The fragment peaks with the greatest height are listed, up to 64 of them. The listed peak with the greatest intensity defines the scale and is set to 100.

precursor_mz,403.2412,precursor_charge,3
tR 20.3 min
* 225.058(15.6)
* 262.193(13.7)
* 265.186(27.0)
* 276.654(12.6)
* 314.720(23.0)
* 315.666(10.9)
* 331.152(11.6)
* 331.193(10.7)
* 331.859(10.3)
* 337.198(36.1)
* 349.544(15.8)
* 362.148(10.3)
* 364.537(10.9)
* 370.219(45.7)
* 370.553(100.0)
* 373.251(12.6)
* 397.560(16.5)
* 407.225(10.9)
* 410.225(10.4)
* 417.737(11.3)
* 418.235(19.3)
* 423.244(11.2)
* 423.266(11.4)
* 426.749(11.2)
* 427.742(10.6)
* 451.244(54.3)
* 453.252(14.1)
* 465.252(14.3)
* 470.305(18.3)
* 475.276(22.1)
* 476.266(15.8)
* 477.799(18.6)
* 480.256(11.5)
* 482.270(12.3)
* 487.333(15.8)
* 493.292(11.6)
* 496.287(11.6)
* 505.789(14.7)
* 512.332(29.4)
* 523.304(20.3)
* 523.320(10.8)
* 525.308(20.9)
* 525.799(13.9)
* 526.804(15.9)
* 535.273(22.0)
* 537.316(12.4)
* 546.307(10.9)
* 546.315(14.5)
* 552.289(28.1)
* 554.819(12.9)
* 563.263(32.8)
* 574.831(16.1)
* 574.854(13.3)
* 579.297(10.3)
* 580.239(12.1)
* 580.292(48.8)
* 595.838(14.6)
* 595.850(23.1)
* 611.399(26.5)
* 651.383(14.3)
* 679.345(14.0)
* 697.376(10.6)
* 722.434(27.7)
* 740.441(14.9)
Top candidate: RFFEVRRVV
Certainty: 0.99
Could also be: none
Modified residues: none
Error: +2.7 ppm
Explained intensity: 29%
Bond coverage: 5 of 8
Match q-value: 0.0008
Protein: Transmembrane emp24 domain-containing protein 2 (Tmed2, Q9R0Q3)
Position in protein: 193-201
Taxon: Mus musculus
Observed mass: 1206.702 Da
What each peak is:
373.25,y3
265.19,y4(2+)
314.72,y5(2+)
451.24,b3
580.29,b4
679.35,b5
418.24,b6(2+)
496.29,b7(2+)
512.33,y4-NH3
611.40,y5-NH3
740.44,y6-NH3
563.26,b4-NH3
537.32,b8-NH3(2+)
423.24,a3
397.56,precursor-NH3(3+)

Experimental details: The sample originates from Mus musculus. Conditions of this sample: material: liver; extract: endogenous peptide extract. No protease was used to prepare these peptides. MS instrument: timsTOF HT.